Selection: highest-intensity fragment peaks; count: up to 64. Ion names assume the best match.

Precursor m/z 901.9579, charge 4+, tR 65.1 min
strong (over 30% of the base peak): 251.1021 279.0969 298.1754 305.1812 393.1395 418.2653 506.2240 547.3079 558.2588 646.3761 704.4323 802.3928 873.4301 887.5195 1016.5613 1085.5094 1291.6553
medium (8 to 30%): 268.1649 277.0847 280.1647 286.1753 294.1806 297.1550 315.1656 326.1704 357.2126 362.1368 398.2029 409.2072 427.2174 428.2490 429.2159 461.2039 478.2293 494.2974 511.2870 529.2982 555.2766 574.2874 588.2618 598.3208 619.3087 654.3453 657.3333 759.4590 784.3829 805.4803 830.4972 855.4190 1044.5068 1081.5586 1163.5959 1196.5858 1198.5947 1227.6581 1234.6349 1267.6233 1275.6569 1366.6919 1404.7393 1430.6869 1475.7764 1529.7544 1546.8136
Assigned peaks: 305.1812: y3 +TGK | 418.2653: y4 +L | 547.3079: y5 +E | 646.3761: y6 +V | 759.4590: y7 +L | 830.4972: y8 +A | 887.5195: y9 +G | 1016.5613: y10 +E | 1163.5959: y11 +M[+15.9949] | 1234.6349: y12 +A | 1291.6553: y13 +G | 1404.7393: y14 +I | 1475.7764: y15 +A | 1546.8136: y16 +A | 1366.6919: y27^2 | 286.1753: b3 +ITA | 357.2126: b4 +A | 428.2490: b5 +A | 529.2982: b6 +T | 802.3928: b9 +SGE | 873.4301: b10 +A | 1085.5094: b12 +PD | 1198.5947: b13 +I | 1227.6581: y13-CH4SO | 1529.7544: y31-H2O^2 | 268.1649: b3-H2O | 511.2870: b6-H2O | 598.3208: b7-H2O | 784.3829: b9-H2O | 855.4190: b10-H2O | 277.0847: internal-M[+15.9949]E | 315.1656: internal-TAAA | 326.1704: internal-PDI | 427.2174: internal-PDIT | 555.2766: internal-PDITQ | 654.3453: internal-PDITQV
Interpretation: ITAAATSGEAPDITQVGSTWTAAIGAM[+15.9949]EGALVELTGK [firm, 99%]
Monoisotopic mass: 3603.7978 Da
Protein: Extracellular solute-binding protein family 1 (Cthe_1020, A3DE73)
Location: 97-133
Organism: Acetivibrio thermocellus
Order taken from the database: I1-A3, S7-E9, P11-D12, T14-T21, T35-K37

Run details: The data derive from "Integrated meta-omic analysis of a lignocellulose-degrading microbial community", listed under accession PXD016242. The sample: organism: SEM1b microbial consortium (Ruminiclostridium thermocellum, Coprothermobacter proteolyticus, Methanothermobacter thermautotrophicus and others); material: cells from culture; medium: spruce cellulose medium; time: 18 h. Protein digestion was performed with trypsin. Instrument: Q Exactive, HCD.